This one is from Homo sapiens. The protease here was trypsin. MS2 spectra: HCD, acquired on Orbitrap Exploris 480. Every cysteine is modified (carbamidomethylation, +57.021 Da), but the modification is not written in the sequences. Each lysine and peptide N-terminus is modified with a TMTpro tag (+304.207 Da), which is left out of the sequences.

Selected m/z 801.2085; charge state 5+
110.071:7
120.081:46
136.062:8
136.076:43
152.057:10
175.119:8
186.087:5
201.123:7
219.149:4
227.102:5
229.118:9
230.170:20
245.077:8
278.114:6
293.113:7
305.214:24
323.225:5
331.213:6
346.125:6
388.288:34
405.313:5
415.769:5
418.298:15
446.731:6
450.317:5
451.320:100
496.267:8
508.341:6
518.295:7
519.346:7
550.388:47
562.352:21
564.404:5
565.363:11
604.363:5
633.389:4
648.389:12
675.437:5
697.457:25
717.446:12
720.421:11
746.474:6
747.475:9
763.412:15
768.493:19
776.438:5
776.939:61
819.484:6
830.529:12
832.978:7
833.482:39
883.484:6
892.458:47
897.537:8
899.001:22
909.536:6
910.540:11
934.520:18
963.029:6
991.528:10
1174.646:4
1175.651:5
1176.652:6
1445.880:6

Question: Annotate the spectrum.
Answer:
ion	m/z
y1 +K	451.320
y2 +V	550.388
y3 +F	697.457
y4 +A	768.493
y5 +E	897.537
y7 +NY	1174.646
b1 +L	418.298
b2 +T	519.346
b3 +E	648.389
b4 +D	763.412
b5 +E	892.458
b6 +V	991.528
b8^2 +EK	776.939
b9^2 +L	833.482
b10^2 +M	899.001
b11^2 +A	934.520
b12^2 +G	963.029
int(GQ)	186.087
int(EV-CO)	201.123
int(EV)	229.118
int(ED)	245.077
int(NY)	278.114
int(YE)	293.113
int(TED)	346.125
int(EK)	562.352
int(EKL)	675.437
imm F	120.081
imm Y	136.076
cleaved tag	305.214
y7 13C	1175.651
y7 13C2	1176.652

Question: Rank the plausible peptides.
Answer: LTEDEVEKLMAGQEDSNGCINYEAFVK, 0.99

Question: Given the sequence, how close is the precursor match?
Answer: The calculated m/z is 801.2117, so the error is -4.0 ppm.

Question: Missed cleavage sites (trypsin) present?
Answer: Number missed: 1, directly after K8.